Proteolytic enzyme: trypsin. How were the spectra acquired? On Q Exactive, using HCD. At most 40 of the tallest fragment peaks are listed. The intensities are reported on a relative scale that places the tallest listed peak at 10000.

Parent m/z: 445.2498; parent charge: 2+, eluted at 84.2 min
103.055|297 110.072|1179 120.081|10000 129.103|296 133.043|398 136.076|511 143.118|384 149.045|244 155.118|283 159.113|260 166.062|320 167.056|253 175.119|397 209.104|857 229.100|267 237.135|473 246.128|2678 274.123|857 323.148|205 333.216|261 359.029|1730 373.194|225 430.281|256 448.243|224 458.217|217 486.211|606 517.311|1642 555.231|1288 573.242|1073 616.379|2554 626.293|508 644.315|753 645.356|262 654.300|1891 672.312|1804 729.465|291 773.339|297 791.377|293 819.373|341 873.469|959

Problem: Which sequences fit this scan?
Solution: C[Carbamidomethyl]LVSALAR [high]

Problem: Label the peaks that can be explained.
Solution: 133.043 = a1, 175.119 = y1, 246.128 = a2, 274.123 = b2, 373.194 = b3, 430.281 = y4, 517.311 = y5, 616.379 = y6, 729.465 = y7

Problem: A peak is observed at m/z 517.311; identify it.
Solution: The ion y5 accounts for m/z 517.311: the last 5 residues (SALAR), charge 1+.